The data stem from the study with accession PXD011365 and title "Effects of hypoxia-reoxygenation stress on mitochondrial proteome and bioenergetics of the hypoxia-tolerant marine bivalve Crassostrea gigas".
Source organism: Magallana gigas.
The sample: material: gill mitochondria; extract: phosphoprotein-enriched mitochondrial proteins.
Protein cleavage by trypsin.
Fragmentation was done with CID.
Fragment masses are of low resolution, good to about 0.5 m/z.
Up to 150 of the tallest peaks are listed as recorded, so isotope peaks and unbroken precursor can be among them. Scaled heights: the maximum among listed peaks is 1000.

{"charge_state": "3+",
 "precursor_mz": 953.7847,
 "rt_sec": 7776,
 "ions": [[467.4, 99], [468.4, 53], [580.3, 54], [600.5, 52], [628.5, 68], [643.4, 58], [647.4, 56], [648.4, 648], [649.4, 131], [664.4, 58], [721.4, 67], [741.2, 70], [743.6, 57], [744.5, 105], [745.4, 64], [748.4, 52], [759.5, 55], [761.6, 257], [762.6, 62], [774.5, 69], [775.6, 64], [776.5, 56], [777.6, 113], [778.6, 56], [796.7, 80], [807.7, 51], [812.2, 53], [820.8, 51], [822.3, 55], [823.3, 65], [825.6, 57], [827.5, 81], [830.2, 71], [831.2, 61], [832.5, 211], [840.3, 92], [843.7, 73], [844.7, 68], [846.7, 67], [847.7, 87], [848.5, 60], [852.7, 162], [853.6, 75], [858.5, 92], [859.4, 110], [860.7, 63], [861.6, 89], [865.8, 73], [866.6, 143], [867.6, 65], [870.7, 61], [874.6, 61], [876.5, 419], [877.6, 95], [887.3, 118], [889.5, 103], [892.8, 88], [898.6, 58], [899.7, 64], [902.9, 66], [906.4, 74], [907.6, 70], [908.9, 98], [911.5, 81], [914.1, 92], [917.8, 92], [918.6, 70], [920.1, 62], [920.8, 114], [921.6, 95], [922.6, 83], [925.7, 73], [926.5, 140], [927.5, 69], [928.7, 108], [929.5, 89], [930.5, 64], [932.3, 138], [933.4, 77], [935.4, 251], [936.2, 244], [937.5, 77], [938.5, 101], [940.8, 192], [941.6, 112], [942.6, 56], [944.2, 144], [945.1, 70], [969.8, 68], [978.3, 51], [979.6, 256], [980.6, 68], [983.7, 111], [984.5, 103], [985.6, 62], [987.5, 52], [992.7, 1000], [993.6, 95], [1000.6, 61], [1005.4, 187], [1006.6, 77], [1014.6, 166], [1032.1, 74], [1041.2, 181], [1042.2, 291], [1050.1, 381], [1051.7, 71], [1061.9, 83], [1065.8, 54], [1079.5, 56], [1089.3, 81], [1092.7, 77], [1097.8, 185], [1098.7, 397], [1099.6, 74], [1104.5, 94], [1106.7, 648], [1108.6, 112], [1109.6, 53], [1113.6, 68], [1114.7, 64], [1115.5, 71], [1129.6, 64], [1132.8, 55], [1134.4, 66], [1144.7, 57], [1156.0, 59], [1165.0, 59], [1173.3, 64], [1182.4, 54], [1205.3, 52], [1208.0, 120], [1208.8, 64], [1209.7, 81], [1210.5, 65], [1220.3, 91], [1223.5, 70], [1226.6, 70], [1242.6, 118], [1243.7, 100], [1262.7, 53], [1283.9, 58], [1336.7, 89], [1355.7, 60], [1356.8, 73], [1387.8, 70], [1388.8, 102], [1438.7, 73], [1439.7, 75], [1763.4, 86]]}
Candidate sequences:
1) SSEM(ox)NVLVPKDDGDFTEFALPEQFK (prob. 0.99)
PTMs: oxidation on M4; Molecular formula: C127H191N29O44S; Calculated monoisotopic mass: 2858.3320 Da; Mass error: +0.1 ppm; Share of listed intensity explained: 39%; Cleavages seen: 13 of 24; Measured neutral mass: 2858.332 Da; Order taken from the database: S1-M4, N5-V6, K10-G13, P21-K25
Identified fragments: y5 = 648.4 | y5 13C = 649.4 | b6 = 664.4 | y6 = 761.6 | y6 13C = 762.6 | y7 = 832.5 | b8-H2O = 858.5 | b8-NH3 = 859.4 | b8 or b16(2+) = 876.5 | y16(2+) = 944.2 | y8 = 979.6 | y8 13C = 980.6 | y17(2+) = 992.7 | b18-H2O(2+) = 1005.4 | b18(2+) = 1014.6 | b19-H2O(2+) = 1041.2 | y18(2+) = 1042.2 | b19(2+) = 1050.1 | b20-H2O(2+) = 1097.8 | y19(2+) = 1098.7 | b20(2+) = 1106.7 | y9 = 1108.6 | y9 13C = 1109.6 | y21(2+) = 1205.3 | y10 = 1209.7 | y11 = 1356.8 | b13 = 1388.8